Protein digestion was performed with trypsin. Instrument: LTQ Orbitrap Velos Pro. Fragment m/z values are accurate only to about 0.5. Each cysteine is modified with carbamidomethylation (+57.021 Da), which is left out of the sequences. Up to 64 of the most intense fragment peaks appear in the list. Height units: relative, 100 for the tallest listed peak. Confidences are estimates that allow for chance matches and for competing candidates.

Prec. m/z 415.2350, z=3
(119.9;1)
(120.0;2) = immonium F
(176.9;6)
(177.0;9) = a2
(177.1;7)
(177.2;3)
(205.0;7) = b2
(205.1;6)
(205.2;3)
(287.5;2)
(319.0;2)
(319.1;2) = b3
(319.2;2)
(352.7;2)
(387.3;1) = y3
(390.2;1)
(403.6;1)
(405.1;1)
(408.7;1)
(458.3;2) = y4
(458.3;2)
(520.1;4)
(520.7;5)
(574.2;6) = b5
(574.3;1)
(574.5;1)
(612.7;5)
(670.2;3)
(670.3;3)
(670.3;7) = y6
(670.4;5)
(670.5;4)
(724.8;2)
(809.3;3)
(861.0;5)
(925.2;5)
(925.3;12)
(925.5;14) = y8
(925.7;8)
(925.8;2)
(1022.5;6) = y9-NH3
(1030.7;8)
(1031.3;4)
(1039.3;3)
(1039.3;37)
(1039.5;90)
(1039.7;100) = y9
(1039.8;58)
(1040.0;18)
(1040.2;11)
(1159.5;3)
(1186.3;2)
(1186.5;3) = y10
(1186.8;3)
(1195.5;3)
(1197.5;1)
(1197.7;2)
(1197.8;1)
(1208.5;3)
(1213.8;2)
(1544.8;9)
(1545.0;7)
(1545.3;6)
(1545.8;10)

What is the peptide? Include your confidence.
- GFNVRPDAIVR, probability 90%

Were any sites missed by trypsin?
None present.

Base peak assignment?
The peak at m/z 1039.7 is the ion y9, which here means the last 9 residues (NVRPDAIVR), charge 1+.

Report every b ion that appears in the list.
b2, b3 and b5.